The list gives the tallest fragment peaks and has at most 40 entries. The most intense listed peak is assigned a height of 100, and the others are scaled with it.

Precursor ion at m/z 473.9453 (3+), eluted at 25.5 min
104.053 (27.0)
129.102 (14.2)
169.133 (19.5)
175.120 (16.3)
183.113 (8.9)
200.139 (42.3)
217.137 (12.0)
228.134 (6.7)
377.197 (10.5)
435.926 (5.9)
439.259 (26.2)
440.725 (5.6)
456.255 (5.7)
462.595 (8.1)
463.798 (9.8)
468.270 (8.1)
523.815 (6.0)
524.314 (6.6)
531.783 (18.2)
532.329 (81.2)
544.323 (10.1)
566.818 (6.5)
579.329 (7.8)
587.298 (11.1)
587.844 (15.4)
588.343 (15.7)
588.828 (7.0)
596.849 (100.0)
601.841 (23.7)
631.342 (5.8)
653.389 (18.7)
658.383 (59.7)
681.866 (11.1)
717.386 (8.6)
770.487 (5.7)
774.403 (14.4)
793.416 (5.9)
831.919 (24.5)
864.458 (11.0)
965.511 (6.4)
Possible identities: {"NLEHRLLQQLR": "high"}
PTMs: none; Elemental formula: C61H106N22O17; Monoisotopic mass: 1418.8106 Da; Error: +2.4 ppm; Matched intensity: 49%; Source protein: Glycosyl transferase family 8 (Amuc_0939, B2UQN6); Position in protein: 199-209; Organism: Akkermansia muciniphila
Interpreted peaks: 175.120: y1; 200.139: a2; 228.134: b2; 463.798: y7++; 468.270: prec-NH3+++; 523.815: y8-NH3++; 524.314: y8-NH3++ isotope; 532.329: y8++; 544.323: y4; 566.818: b9++; 587.844: y9-H2O++; 588.343: y9-NH3++; 596.849: y9++; 653.389: y10++; 770.487: y6
Likely also present: LMNPTADVFEKR (3+, m/z 474.25): 579.329: y4; 793.416: y6; 864.458: y7; 965.511: y8

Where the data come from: Taxonomy: Akkermansia muciniphila ATCC BAA-835. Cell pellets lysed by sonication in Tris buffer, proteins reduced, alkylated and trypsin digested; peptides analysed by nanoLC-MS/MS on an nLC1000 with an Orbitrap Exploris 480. Conditions of this sample: strain: MucT (ATCC BAA-835); material: cells; medium: basal medium; treatment: vehicle control; time: 21 h. The proteins underwent trypsin digestion. Note that the data were acquired on Orbitrap Exploris 480 with HCD fragmentation.